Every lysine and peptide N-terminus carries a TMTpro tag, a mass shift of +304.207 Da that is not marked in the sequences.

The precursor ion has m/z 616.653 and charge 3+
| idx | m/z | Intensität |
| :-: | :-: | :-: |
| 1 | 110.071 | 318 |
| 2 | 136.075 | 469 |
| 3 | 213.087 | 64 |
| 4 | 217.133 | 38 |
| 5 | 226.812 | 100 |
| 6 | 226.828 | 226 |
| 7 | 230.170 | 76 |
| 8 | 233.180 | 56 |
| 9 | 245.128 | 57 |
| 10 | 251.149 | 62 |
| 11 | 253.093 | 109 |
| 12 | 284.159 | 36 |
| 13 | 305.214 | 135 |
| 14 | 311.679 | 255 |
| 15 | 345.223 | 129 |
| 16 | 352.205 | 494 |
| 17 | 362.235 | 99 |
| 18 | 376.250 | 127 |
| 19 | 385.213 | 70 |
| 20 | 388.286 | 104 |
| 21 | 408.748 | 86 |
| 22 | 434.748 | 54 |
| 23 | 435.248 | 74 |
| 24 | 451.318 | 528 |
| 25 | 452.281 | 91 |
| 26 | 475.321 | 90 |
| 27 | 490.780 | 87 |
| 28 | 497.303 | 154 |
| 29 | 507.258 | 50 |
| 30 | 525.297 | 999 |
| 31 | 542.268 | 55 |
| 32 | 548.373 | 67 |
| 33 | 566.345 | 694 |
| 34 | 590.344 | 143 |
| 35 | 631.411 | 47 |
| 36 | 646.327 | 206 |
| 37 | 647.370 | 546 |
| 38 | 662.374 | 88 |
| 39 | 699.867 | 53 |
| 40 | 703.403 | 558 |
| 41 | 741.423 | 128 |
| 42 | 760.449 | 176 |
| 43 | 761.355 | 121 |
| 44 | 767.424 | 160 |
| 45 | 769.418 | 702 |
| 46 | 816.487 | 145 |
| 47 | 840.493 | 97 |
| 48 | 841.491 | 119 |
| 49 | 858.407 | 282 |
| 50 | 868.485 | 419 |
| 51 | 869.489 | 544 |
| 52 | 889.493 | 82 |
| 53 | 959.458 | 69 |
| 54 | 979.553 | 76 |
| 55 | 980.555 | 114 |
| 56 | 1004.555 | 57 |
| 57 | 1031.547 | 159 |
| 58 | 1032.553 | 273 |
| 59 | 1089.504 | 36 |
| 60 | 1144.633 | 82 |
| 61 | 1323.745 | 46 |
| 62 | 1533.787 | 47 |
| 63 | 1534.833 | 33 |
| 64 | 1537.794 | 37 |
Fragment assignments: y3 at 345.223; y5 at 646.327; y6 at 761.355; y7 at 858.407; y8 at 959.458; b1 at 376.250; b2 at 475.321; b3 at 590.344; b4 at 647.370; b5 at 760.449; b6 at 889.493; cleaved tag at 305.214
Interpretation: AVDGIETPDWDAVR
Match confidence: confident
Formula: C75[13C]7H127N19[15N]2O27; Monoisotopic mass: 1846.9386 Da; Intensity explained: 18%; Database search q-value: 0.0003; Neutral mass: 1846.937 Da
Probable second peptide in the scan: GYPFVYLHDK (3+, m/z 616.35): y1 at 451.318; b2 at 525.297; y2 at 566.345; y3 at 703.403; b4 at 769.418; y4 at 816.487; b5 at 868.485; y5 at 979.553; b6 at 1031.547; b7 at 1144.633

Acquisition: Protease used: trypsin. Mass spectrometer used: Orbitrap Fusion Lumos.